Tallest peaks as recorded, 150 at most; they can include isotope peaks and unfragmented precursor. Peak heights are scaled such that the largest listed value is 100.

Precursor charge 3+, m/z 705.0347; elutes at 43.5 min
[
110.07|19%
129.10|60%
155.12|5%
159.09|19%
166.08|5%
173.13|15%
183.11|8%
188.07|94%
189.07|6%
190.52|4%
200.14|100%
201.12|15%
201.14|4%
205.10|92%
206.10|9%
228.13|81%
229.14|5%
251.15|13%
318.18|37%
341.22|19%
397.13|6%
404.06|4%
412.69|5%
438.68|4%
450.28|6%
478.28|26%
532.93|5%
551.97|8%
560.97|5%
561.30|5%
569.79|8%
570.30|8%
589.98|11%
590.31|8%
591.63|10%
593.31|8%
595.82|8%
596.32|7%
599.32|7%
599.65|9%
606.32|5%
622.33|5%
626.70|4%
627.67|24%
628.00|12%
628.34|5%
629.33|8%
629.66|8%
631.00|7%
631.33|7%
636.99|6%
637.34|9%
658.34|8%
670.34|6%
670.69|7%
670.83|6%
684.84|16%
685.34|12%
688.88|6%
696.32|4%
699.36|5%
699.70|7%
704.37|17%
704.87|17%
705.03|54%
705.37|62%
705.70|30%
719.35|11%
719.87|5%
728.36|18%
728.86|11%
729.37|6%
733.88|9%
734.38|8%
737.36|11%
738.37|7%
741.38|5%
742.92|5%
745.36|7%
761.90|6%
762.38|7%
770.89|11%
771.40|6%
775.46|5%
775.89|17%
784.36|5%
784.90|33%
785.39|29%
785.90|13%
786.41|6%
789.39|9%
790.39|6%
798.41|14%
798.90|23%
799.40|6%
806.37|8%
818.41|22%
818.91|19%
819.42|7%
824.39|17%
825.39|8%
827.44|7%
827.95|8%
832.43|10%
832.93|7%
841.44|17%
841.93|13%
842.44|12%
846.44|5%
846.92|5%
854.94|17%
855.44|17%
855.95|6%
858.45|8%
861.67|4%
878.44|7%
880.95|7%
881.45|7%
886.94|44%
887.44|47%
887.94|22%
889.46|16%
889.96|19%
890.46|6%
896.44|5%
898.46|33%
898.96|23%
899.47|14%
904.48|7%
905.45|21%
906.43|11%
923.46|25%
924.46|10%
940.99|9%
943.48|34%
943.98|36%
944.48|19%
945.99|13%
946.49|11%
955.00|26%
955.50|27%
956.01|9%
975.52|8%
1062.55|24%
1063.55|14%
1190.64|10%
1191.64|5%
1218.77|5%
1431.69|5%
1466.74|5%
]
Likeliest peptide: NIIHGSDSVKSAEKEISLW
Confidence: very strong, 99%
Not ruled out: n/a
Theoretical neutral mass: 2112.0851 Da
Mass error: -1.4 ppm
Explained intensity: 63%
Bonds covered: 15 of 18
Protein: Nucleoside diphosphate kinase B (NME2, P22392)
Residues: 115-133
Order not shown by the fragments: N1-I2, G5-S6, E13-K14
Fragment assignments: 110.07 H immonium, 159.09 W immonium, 173.13 int(IS-CO), 183.11 int(IS-H2O), 200.14 a2, 201.12 int(IS), 201.14 a2 isotope, 205.10 y1, 206.10 y1 isotope, 228.13 b2, 229.14 b2 isotope, 251.15 int(IH), 318.18 y2, 341.22 b3, 450.28 a4, 478.28 b4, 569.79 b11^2+, 570.30 b11^2+ isotope, 591.63 y16^3+, 595.82 y10^2+, 596.32 b12-H2O^2+, 622.33 b6, 629.33 y5-H2O, 688.88 y12^2+, 699.36 prec-NH3^3+, 705.03 prec^3+, 705.37 prec^3+ isotope, 705.70 prec^3+ 2nd isotope, 719.35 b7-H2O, 733.88 b14^2+, 734.38 b14^2+ isotope, 737.36 b7, 789.39 b15-H2O^2+, 798.41 b15^2+, 806.37 b8-H2O, 818.41 y15^2+, 818.91 y15^2+ isotope, 824.39 b8, 825.39 b8 isotope, 846.44 b16-NH3^2+, 854.94 b16^2+, 855.44 b16^2+ isotope, 855.95 b16^2+ 2nd isotope, 886.94 y16^2+, 887.44 y16^2+ isotope, 887.94 y16^2+ 2nd isotope, 889.46 b17-H2O^2+, 889.96 b17-NH3^2+, 890.46 b17-NH3^2+ isotope, 898.46 b17^2+, 898.96 b17^2+ isotope, 899.47 b17^2+ 2nd isotope, 904.48 y7, 905.45 b9-H2O, 906.43 b9-NH3, 923.46 b9, 924.46 b9 isotope, 943.48 y17^2+, 943.98 y17^2+ isotope, 944.48 y17^2+ 2nd isotope, 945.99 b18-H2O^2+, 946.49 b18-H2O^2+ isotope, 955.00 b18^2+, 955.50 b18^2+ isotope, 956.01 b18^2+ 2nd isotope, 975.52 y8, 1062.55 y9, 1063.55 y9 isotope, 1190.64 y10, 1191.64 y10 isotope, 1466.74 b14

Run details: The sample was prepared from Homo sapiens. Fragmentation method: HCD.